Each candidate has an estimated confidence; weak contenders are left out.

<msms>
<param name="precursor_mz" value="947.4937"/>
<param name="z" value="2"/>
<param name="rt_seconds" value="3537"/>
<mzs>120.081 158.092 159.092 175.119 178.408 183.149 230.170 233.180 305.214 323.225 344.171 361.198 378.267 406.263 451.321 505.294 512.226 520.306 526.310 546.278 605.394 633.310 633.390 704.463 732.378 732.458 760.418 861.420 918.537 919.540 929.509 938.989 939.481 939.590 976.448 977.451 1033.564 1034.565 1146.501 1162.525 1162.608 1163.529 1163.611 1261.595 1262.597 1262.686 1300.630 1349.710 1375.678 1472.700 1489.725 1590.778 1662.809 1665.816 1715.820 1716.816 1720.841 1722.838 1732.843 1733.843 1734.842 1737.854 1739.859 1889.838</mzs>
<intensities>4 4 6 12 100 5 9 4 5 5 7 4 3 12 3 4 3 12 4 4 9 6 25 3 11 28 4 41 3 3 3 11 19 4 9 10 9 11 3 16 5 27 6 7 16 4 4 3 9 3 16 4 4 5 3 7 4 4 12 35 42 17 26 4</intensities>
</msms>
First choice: (+304.21)-TNLVWDEVSGQWR 0.99
Modified residues: a TMTpro tag on the N-terminus; Theoretical neutral mass: 1892.9706 Da; Mass error: +1.2 ppm; Intensity explained: 38%
Identified fragments:
mz,ion
175.119,y1
361.198,y2
546.278,y4
633.310,y5
732.378,y6
861.420,y7
976.448,y8
1162.525,y9
1261.595,y10
406.263,b1
520.306,b2
633.390,b3
732.458,b4
918.537,b5
1033.564,b6
1162.608,b7
158.092,y1-NH3
344.171,y2-NH3
378.267,a1
605.394,a3
704.463,a4
159.092,immonium W
305.214,cleaved tag
919.540,b5 M+1
977.451,y8 M+1
1034.565,b6 M+1
1163.611,b7 M+1

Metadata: Source organism: Homo sapiens. Cells lysed in 8 M urea/EPPS, reduced (TCEP), alkylated (iodoacetamide), methanol-chloroform precipitated, trypsin digested, TMT labelled and fractionated; analysed on Orbitrap Fusion Lumos. The proteins were cleaved with trypsin. Acquisition details: instrument Orbitrap Fusion Lumos, fragmentation HCD.